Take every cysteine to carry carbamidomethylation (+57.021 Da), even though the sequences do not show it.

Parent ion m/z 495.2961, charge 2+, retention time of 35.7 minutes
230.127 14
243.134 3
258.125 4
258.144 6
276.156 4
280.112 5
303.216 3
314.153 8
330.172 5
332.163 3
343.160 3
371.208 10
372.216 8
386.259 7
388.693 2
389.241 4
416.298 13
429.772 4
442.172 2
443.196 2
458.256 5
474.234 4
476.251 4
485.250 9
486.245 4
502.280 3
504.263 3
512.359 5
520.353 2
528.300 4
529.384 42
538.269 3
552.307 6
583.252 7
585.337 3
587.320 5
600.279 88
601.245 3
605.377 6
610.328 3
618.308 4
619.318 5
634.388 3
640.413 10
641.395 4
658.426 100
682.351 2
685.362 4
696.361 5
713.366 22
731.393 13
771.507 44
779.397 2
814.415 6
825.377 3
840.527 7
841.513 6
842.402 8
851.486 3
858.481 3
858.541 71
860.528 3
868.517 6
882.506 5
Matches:
* MSIEILKR (99%)
PTMs: none | Elemental formula: C43H80N12O12S | Monoisotopic mass: 988.5739 Da | Mass error: +3.7 ppm | Intensity explained: 51% | Bonds covered: 6 of 7 | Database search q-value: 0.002 | Residues the ladder does not order: K7-R8
What each peak is: 243.134 internal IE | 303.216 y2+ | 314.153 b3-H2O+ | 332.163 b3+ | 386.259 y6++ | 416.298 y3+ | 429.772 y7++ | 443.196 b4-H2O+ | 512.359 y4-NH3+ | 529.384 y4+ | 640.413 y5-H2O+ | 641.395 y5-NH3+ | 658.426 y5+ | 771.507 y6+ | 840.527 y7-H2O+ | 841.513 y7-NH3+ | 858.541 y7+

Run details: The specimen is from Adineta vaga. Sample details: material: whole animal soluble protein extract. Digestion enzyme: trypsin. Source instrument: timsTOF Pro.